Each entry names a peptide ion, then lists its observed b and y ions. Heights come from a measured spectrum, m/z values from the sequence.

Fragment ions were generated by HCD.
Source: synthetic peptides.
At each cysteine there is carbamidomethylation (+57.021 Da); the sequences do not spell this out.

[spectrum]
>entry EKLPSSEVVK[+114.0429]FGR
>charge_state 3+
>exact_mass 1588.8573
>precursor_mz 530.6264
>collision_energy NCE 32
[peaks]
175.119/0.17 [y1]
232.140/0.19 [y2]
258.145/0.08 [b2]
311.177/0.10 [y4^2+]
360.711/0.20 [y5^2+]
371.229/0.24 [b3]
379.209/0.67 [y3]
386.198/0.03 [b7^2+]
410.245/0.05 [y6^2+]
435.732/0.01 [b8^2+]
561.799/0.01 [y9^2+]
610.325/0.33 [y10^2+]
621.347/1.00 [y4]
642.346/0.04 [b6]
666.867/0.09 [y11^2+]
720.415/0.88 [y5]
771.388/0.24 [b7]
819.484/0.29 [y6]
870.457/0.14 [b8]
948.526/0.06 [y7]
969.525/0.04 [b9]
1035.558/0.10 [y8]
1122.590/0.13 [y9]

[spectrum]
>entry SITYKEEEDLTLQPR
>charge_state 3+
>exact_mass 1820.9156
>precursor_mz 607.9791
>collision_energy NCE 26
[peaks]
175.119/0.02 [y1]
201.123/0.34 [b2]
257.161/0.03 [y4^2+]
272.172/0.27 [y2]
302.171/0.05 [b3]
307.685/0.05 [y5^2+]
364.227/0.02 [y6^2+]
400.230/0.28 [y3]
513.314/0.41 [y4]
548.246/0.06 [b9^2+]
604.788/0.02 [b10^2+]
614.362/0.60 [y5]
655.312/0.09 [b11^2+]
679.352/0.15 [y11^2+]
722.372/0.01 [b6]
727.446/0.09 [y6]
760.883/0.12 [y12^2+]
811.407/1.00 [y13^2+]
842.473/0.09 [y7]
851.415/0.03 [b7]
971.516/0.03 [y8]
980.457/0.04 [b8]
1095.484/0.26 [b9]
1100.558/0.03 [y9]
1208.568/0.05 [b10]
1229.601/0.06 [y10]
1309.616/0.02 [b11]

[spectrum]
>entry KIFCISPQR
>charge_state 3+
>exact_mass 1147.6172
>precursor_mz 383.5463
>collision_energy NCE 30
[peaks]
175.119/0.25 [y1]
200.619/0.14 [y3^2+]
242.186/0.03 [b2]
244.135/0.03 [y4^2+]
275.146/0.02 [b4^2+]
303.178/0.09 [y2]
375.204/0.03 [b6^2+]
389.255/0.08 [b3]
400.230/1.00 [y3]
487.262/0.43 [y4]
549.285/0.26 [b4]
600.346/0.04 [y5]
662.369/0.07 [b5]

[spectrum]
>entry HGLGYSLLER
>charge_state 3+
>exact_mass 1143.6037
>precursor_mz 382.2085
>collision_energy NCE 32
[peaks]
175.119/0.53 [y1]
195.088/0.23 [b2]
209.126/0.02 [y3^2+]
304.162/0.39 [y2]
308.172/0.10 [b3]
365.193/0.41 [b4]
417.246/1.00 [y3]
528.257/0.27 [b5]
530.330/0.29 [y4]
615.289/0.19 [b6]
617.362/0.18 [y5]
728.373/0.02 [b7]

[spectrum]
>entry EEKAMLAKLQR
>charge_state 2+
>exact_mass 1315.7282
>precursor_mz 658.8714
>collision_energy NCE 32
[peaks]
175.119/0.40 [y1]
259.092/0.12 [b2]
303.178/0.09 [y2]
387.187/0.11 [b3]
416.262/0.22 [y3]
458.225/0.31 [b4]
465.781/0.10 [y8^2+]
529.829/0.95 [y9^2+]
544.357/0.26 [y4]
589.265/0.12 [b5]
594.350/0.25 [y10^2+]
615.394/0.76 [y5]
702.349/0.06 [b6]
728.478/0.70 [y6]
859.518/0.83 [y7]
930.555/1.00 [y8]
1058.650/0.11 [y9]

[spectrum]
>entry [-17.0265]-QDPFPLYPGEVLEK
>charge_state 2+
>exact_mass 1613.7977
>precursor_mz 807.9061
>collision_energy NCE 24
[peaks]
147.113/0.02 [y1]
276.155/0.02 [y2]
324.119/0.25 [b3]
389.239/0.03 [y3]
471.187/0.22 [b4]
488.308/0.02 [y4]
568.240/0.16 [b5]
572.816/0.72 [y10^2+]
646.350/0.02 [y11^2+]
674.372/0.02 [y6]
681.324/0.38 [b6]
694.877/0.08 [y12^2+]
771.425/1.00 [y7]
844.388/0.10 [b7]
934.488/0.39 [y8]
1047.572/0.04 [y9]
1144.625/0.35 [y10]